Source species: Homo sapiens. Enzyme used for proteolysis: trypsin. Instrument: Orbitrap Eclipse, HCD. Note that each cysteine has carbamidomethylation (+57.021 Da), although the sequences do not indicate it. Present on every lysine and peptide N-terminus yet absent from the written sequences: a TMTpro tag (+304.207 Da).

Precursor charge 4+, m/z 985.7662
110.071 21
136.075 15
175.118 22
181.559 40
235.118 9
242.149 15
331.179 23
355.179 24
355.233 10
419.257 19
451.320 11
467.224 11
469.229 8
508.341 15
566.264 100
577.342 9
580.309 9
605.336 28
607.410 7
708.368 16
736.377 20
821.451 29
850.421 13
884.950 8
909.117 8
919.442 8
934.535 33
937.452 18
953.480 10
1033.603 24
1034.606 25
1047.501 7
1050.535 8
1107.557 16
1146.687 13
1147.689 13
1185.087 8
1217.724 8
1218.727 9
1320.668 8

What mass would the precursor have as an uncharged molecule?
3939.036 Da, where the mass equals 4 times (m/z − 1.00728).

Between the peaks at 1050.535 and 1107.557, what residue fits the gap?
Between the peaks lies a gap of 57.022, matching glycine (G), for which the residue mass is 57.021.

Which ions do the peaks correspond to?
m/z 175.12: y(1) +R
m/z 467.22: y(3) +YE
m/z 580.31: y(4) +L
m/z 708.37: y(5) +Q
m/z 821.45: y(6) +L
m/z 934.54: y(7) +I
m/z 1033.60: y(8) +V
m/z 1146.69: y(9) +L
m/z 1217.72: y(10) +A
m/z 419.26: b(1) +N
m/z 605.34: b(2) +W
m/z 736.38: b(3) +M
m/z 850.42: b(4) +N
m/z 937.45: b(5) +S
m/z 1050.54: b(6) +L
m/z 1107.56: b(7) +G
m/z 1320.67: b(9) +VN
m/z 919.44: b(5)-H2O
m/z 577.34: a(2)
m/z 235.12: int. PH
m/z 242.15: int. LQ
m/z 355.23: int. ILQ
m/z 110.07: immonium H
m/z 136.08: immonium Y
m/z 1034.61: y(8) M+1
m/z 1147.69: y(9) M+1
m/z 1218.73: y(10) M+1

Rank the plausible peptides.
NWMNSLGVNPHVNHLYADLQDALVILQLYER (99%)